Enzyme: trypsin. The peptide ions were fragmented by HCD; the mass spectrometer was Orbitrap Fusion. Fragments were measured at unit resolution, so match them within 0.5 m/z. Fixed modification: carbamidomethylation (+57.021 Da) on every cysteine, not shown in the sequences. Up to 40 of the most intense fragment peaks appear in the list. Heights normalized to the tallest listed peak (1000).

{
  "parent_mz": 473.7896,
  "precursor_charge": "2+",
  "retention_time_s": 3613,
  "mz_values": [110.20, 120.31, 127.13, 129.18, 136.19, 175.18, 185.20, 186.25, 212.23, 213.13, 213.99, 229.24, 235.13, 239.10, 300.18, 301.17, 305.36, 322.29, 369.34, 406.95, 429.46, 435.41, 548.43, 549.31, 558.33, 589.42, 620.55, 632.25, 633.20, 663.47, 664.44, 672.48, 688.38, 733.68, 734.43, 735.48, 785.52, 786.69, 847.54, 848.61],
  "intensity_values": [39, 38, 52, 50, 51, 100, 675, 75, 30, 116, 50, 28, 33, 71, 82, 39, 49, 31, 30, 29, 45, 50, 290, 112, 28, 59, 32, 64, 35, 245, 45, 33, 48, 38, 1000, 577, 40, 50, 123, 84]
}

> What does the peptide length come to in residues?
8 amino acid residues.

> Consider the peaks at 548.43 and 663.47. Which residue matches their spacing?
Observed difference: 115.04. Matching residue: aspartate (D). Residue mass: 115.03.

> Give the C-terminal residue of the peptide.
Arginine, R.

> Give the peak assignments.
175.18 [y1], 322.29 [y2], 435.41 [y3], 548.43 [y4], 663.47 [y5], 734.43 [y6], 847.54 [y7], 213.13 [b2], 185.20 [a2], 549.31 [y4 iso1], 664.44 [y5 iso1], 735.48 [y6 iso1], 848.61 [y7 iso1]

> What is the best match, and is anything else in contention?
VIADILFR [near certain]

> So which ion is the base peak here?
m/z 734.43 is assigned as y6, that is, the last 6 residues (ADILFR), charge 1+.

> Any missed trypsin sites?
None.

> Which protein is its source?
Cytochrome P450 2E1 (CYP2E1, P05181), residues 179 to 186.

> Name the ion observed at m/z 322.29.
At m/z 322.29: y2, corresponding to the last 2 residues (FR), charge 1+.